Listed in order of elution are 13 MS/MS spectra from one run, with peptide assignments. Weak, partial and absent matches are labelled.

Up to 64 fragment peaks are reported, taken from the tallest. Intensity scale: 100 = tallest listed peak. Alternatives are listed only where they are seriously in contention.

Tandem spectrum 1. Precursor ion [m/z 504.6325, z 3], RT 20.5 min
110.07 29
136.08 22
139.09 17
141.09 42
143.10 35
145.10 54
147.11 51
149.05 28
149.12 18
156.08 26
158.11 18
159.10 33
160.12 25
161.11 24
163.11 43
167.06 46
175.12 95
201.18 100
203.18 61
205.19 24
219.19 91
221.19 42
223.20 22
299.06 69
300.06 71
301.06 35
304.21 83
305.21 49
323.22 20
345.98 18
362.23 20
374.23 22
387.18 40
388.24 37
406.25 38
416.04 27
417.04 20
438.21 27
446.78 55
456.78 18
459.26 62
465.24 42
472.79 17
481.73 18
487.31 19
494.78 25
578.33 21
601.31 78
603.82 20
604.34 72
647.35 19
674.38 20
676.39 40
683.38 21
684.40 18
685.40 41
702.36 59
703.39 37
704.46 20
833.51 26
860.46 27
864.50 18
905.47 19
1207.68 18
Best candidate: none found
Measured neutral mass: 1510.876 Da

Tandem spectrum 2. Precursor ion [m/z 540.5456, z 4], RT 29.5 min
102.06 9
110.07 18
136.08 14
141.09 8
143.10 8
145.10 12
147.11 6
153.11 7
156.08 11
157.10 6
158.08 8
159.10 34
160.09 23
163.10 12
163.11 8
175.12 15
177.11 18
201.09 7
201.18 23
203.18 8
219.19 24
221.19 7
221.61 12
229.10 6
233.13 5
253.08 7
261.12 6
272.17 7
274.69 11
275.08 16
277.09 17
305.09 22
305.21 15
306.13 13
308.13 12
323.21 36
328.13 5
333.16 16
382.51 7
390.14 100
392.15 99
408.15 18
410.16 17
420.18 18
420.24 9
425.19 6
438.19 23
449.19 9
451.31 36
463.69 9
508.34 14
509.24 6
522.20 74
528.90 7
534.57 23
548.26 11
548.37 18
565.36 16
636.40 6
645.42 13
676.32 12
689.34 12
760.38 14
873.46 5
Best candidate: IGK[+304.2054]EEPYMAAEAGGK[+304.2054]
Probability correct: 0.75
Could also be: another sequence or form (0.25)
Measured neutral mass: 2158.153 Da
Fragment annotation: 451.31 -> y1+; 508.34 -> y2+; 565.36 -> y3+; 636.40 -> y4+; 102.06 -> imm(E); 136.08 -> imm(Y)

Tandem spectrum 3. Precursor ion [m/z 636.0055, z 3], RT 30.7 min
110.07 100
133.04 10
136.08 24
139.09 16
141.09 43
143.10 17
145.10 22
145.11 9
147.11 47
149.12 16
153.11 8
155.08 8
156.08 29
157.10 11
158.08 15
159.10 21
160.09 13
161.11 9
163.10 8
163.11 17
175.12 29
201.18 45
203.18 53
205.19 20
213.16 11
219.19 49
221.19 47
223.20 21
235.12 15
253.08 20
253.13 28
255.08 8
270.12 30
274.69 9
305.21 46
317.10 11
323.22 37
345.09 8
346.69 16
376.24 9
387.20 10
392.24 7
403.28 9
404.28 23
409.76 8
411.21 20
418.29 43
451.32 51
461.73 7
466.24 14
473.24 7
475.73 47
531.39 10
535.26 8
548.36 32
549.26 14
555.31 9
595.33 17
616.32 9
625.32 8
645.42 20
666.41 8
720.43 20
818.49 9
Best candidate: [+304.2054]-SYHEEFYPPK[+304.2054] with an M+1 precursor
Probability correct: 0.99
Monoisotopic mass: 1903.9930 Da
Matched intensity: 28%
Source protein: Adenylate kinase 2, mitochondrial (C7M84_007681, A0A3R7PQF1)
Location: 147-156
Measured neutral mass: 1904.995 Da (M+1 peak)
Fragment annotation: 451.32 -> y1+; 548.36 -> y2+; 274.69 -> y2++; 645.42 -> y3+; 323.22 -> y3++; 392.24 -> b1+; 555.31 -> b2+; 346.69 -> b3++; 411.21 -> b4++; 475.73 -> b5++; 549.26 -> b6++; 110.07 -> imm(H); 136.08 -> imm(Y)

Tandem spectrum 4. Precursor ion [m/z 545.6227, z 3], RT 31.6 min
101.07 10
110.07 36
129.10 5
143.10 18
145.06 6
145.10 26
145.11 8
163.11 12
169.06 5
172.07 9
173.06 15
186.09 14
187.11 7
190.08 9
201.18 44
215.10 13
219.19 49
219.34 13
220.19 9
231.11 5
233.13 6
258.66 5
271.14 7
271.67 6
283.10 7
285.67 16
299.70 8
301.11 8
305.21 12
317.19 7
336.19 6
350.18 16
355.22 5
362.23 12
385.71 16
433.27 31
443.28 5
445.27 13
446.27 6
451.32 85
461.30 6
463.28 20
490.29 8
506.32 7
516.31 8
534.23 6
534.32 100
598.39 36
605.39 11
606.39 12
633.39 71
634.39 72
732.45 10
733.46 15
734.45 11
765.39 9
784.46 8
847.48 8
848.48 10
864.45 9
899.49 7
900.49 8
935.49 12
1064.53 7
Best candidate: [+304.2054]-QHEAVNDIFTR with an M+1 precursor
Probability correct: 0.40
Could also be: another sequence or form (0.60)
Measured neutral mass: 1633.846 Da (M+1 peak)
Fragment annotation: 765.39 -> y6+; 864.45 -> y7+; 935.49 -> y8+; 1064.53 -> y9+; 433.27 -> b1+; 285.67 -> b2++; 350.18 -> b3++; 385.71 -> b4++; 101.07 -> imm(Q); 110.07 -> imm(H); 305.21 -> whole tag

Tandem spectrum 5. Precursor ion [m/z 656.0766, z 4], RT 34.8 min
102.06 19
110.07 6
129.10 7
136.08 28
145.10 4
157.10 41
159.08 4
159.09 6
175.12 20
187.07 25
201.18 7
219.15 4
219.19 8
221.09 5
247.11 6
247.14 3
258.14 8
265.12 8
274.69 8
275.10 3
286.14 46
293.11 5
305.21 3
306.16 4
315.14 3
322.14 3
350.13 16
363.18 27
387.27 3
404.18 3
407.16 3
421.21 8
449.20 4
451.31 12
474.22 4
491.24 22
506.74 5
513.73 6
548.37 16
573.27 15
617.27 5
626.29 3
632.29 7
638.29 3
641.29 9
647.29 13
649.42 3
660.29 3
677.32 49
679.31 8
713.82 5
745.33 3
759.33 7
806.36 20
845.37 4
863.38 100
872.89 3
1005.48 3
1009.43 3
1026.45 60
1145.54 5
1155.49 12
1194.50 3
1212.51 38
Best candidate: [+304.2054]-NC[+57.0215]NSHLDPDC[+57.0215]LNLDTPK[+304.2054]
Probability correct: 0.80
Could also be: another sequence or form (0.20)
Measured neutral mass: 2620.277 Da
Fragment annotation: 451.31 -> y1+; 548.37 -> y2+; 274.69 -> y2++; 649.42 -> y3+; 1145.54 -> b7+; 573.27 -> b7++; 679.31 -> b9++; 759.33 -> b10++; 872.89 -> b12++; 110.07 -> imm(H)

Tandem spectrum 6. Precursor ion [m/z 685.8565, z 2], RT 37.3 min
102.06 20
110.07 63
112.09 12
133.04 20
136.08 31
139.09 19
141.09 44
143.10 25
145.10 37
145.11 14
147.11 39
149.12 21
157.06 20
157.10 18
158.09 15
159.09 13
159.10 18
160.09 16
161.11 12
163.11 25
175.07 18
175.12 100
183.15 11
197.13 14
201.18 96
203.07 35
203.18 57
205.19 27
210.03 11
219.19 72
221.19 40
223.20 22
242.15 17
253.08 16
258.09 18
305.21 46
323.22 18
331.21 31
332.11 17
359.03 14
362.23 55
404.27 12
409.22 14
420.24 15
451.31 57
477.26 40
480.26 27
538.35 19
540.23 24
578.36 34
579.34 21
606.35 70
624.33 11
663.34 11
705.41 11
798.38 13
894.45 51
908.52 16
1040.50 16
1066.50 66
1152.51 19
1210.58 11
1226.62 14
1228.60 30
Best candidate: [+304.2054]-GDFC[+71.0371]IEVGR
Probability correct: 0.90
Monoisotopic mass: 1369.6967 Da
Matched intensity: 20%
Measured neutral mass: 1369.698 Da
Fragment annotation: 175.12 -> y1+; 331.21 -> y3+; 894.45 -> y7+; 362.23 -> b1+; 477.26 -> b2+; 624.33 -> b3+; 798.38 -> b4+; 1040.50 -> b6+; 158.09 -> y1-NH3+; 102.06 -> imm(E); 112.09 -> imm(R-NH3)

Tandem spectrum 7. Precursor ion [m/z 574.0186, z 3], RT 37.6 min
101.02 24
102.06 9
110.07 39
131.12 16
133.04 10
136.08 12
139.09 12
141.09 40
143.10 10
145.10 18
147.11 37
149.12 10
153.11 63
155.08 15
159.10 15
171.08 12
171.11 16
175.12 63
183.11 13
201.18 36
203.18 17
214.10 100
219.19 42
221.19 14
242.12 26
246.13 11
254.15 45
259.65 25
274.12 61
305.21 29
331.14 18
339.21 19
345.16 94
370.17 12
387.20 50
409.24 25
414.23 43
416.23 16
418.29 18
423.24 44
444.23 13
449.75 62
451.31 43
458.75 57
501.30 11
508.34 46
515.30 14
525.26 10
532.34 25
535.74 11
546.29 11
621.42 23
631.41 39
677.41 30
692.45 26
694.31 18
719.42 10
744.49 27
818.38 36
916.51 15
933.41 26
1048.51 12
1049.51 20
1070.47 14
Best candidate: [+304.2054]-NLVIVAEPEK[+304.2054]
Probability correct: 0.40
Could also be: another sequence or form (0.60)
Measured neutral mass: 1719.034 Da
Fragment annotation: 451.31 -> y1+; 677.41 -> y3+; 339.21 -> y3++; 532.34 -> b2+; 631.41 -> b3+; 744.49 -> b4+; 102.06 -> imm(E)

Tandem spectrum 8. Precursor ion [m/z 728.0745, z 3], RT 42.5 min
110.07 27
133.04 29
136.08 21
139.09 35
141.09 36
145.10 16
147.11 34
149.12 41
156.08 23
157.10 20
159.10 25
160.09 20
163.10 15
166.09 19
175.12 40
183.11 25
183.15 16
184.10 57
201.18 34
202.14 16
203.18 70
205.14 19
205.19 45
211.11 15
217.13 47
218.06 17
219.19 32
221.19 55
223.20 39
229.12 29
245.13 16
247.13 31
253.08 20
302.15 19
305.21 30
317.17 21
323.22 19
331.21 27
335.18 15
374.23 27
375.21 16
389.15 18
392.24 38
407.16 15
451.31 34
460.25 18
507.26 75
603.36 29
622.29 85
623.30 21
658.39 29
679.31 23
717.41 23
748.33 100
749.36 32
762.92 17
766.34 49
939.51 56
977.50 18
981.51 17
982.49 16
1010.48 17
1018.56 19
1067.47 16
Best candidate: [+304.2054]-SLEDLDK[+304.2054]DVVEVGR
Probability correct: 0.80
Could also be: another sequence or form (0.20)
Measured neutral mass: 2181.202 Da
Fragment annotation: 175.12 -> y1+; 331.21 -> y3+; 460.25 -> y4+; 658.39 -> y6+; 603.36 -> y8++; 717.41 -> y10++; 392.24 -> b1+; 977.50 -> b6+; 762.92 -> b8++

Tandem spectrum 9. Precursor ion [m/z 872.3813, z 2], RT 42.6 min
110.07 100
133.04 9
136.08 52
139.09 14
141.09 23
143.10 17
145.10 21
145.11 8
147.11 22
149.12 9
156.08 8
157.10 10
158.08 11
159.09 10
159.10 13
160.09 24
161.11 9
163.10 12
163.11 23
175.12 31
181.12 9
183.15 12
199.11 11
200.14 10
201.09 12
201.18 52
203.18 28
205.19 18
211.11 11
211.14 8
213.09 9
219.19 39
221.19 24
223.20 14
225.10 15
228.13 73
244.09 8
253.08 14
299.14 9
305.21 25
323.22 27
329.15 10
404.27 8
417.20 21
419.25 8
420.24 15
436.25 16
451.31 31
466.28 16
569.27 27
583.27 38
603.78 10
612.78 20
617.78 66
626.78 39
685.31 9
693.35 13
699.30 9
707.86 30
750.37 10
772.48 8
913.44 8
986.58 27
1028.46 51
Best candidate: [+304.2054]-MQEGYDHSYYF
Probability correct: 0.99
Monoisotopic mass: 1742.7553 Da
Matched intensity: 31%
Source protein: S-formylglutathione hydrolase (C7M84_002158, A0A3R7QHJ7)
Location: 226-236
Measured neutral mass: 1742.748 Da
Fragment annotation: 329.15 -> y2+; 436.25 -> b1+; 693.35 -> b3+; 750.37 -> b4+; 913.44 -> b5+; 1028.46 -> b6+; 583.27 -> b7++; 626.78 -> b8++; 617.78 -> b8-H2O++; 699.30 -> b9-H2O++; 110.07 -> imm(H); 136.08 -> imm(Y)

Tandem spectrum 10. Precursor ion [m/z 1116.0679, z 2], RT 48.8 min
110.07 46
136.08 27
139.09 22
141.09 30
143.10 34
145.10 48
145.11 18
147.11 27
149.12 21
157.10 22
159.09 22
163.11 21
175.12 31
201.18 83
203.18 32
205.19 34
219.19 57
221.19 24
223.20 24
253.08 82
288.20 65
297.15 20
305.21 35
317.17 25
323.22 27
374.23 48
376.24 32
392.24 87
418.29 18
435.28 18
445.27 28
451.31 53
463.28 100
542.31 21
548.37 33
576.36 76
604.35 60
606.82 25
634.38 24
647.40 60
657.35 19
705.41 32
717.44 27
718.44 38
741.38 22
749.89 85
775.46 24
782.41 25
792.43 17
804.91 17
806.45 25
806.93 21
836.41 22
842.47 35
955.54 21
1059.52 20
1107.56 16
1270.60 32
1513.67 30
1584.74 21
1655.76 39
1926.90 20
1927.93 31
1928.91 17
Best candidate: [+304.2054]-SAIAAGWGFTETGSTSDRI
Probability correct: 0.99
Monoisotopic mass: 2230.1173 Da
Matched intensity: 32%
Measured neutral mass: 2230.121 Da
Fragment annotation: 288.20 -> y2+; 836.41 -> y8+; 1270.60 -> y12+; 1513.67 -> y14+; 1584.74 -> y15+; 1655.76 -> y16+; 392.24 -> b1+; 463.28 -> b2+; 576.36 -> b3+; 647.40 -> b4+; 718.44 -> b5+; 775.46 -> b6+; 445.27 -> b2-H2O+; 435.28 -> a2+; 548.37 -> a3+; 1107.56 -> parent-NH3++; 159.09 -> imm(W)

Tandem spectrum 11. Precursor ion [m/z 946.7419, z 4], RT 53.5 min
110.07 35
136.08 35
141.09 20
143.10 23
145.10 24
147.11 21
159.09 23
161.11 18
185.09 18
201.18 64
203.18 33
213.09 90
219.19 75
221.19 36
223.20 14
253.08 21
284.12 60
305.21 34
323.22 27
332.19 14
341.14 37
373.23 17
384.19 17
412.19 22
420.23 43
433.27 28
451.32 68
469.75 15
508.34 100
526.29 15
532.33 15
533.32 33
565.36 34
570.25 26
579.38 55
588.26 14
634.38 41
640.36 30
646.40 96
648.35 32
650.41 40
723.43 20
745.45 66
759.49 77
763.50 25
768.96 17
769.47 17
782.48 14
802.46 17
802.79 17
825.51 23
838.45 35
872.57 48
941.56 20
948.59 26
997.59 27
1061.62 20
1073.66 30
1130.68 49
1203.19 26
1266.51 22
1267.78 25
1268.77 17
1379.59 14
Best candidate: TGDNSITFDDAELPDAGAGSTVLAVVHGPGGVLAAGK[+304.2054]
Probability correct: 0.90
Monoisotopic mass: 3782.9270 Da
Matched intensity: 42%
Source protein: Fibronectin type-III domain-containing protein (C7M84_009145, A0A3R7PHX2)
Location: 1327-1363
Measured neutral mass: 3782.938 Da
Fragment annotation: 451.32 -> y1+; 508.34 -> y2+; 579.38 -> y3+; 650.41 -> y4+; 763.50 -> y5+; 1073.66 -> y9+; 1130.68 -> y10+; 634.38 -> y11++; 768.96 -> y14++; 825.51 -> y15++; 646.40 -> y18+++; 997.59 -> y19++; 1061.62 -> y21++; 1203.19 -> y24++; 802.46 -> y24+++; 588.26 -> b6+; 1266.51 -> b12+; 1379.59 -> b13+; 570.25 -> b6-H2O+; 284.12 -> PDA internal; 341.14 -> PDAG internal; 412.19 -> PDAGA internal; 110.07 -> imm(H); 769.47 -> y14++ iso1

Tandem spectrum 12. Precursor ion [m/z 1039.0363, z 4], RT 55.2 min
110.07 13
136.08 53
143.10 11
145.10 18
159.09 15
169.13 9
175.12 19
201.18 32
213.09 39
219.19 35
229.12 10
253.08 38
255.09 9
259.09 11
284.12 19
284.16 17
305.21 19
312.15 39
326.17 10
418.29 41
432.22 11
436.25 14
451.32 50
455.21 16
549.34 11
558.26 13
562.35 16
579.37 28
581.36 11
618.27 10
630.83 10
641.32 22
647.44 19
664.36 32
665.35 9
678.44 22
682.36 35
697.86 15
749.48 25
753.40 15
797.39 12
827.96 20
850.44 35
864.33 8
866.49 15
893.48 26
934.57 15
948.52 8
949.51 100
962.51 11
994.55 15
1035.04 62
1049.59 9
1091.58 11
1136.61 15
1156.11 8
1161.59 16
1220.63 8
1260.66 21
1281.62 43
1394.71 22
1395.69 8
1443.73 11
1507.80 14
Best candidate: [+304.2054]-MIDWVPDVYTSVEELPADMPQSLK[+304.2054]DHIQER with an M+3 precursor
Probability correct: 0.99
Monoisotopic mass: 4149.1012 Da
Matched intensity: 43%
Source protein: Sodium potassium-transporting ATPase subunit beta (C7M84_008757, A0A3R7M5U5)
Location: 208-237
Measured neutral mass: 4152.116 Da (M+3 peak)
Fragment annotation: 175.12 -> y1+; 432.22 -> y3+; 682.36 -> y5+; 797.39 -> y6+; 827.96 -> y11++; 893.48 -> y12++; 1035.04 -> y15++; 1091.58 -> y16++; 1156.11 -> y17++; 1220.63 -> y18++; 436.25 -> b1+; 549.34 -> b2+; 664.36 -> b3+; 850.44 -> b4+; 949.51 -> b5+; 1161.59 -> b7+; 1260.66 -> b8+; 284.12 -> PAD internal; 312.15 -> VPD internal; 110.07 -> imm(H); 136.08 -> imm(Y); 159.09 -> imm(W)

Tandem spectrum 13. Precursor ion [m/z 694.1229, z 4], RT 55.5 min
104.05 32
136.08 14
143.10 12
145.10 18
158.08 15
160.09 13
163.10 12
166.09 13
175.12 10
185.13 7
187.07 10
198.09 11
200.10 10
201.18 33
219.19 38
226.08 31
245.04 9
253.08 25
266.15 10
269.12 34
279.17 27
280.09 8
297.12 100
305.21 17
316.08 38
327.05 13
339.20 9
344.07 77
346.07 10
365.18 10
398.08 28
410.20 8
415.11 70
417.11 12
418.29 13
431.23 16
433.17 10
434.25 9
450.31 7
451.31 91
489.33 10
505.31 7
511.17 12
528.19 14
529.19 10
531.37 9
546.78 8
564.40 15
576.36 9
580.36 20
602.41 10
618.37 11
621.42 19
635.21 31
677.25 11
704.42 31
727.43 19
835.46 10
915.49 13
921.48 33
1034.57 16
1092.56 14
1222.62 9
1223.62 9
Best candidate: [+304.2054]-SLAQMAGEVVAQYADANEGIK[+304.2054]
Probability correct: 0.90
Monoisotopic mass: 2772.4578 Da
Matched intensity: 20%
Source protein: 26S proteasome non-ATPase regulatory subunit 13 (C7M84_018719, A0A423SGW9)
Location: 26-46
Measured neutral mass: 2772.462 Da
Fragment annotation: 451.31 -> y1+; 564.40 -> y2+; 621.42 -> y3+; 576.36 -> b3+; 704.42 -> b4+; 835.46 -> b5+; 1092.56 -> b8+; 104.05 -> imm(M); 136.08 -> imm(Y); 305.21 -> whole tag

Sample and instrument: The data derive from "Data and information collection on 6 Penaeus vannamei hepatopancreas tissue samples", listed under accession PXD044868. Origin (species): Penaeus vannamei. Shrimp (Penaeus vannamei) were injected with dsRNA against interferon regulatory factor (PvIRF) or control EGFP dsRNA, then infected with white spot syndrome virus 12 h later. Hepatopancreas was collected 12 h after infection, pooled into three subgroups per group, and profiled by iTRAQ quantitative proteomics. Digestion protease: trypsin. The measurements were made on Q Exactive HF.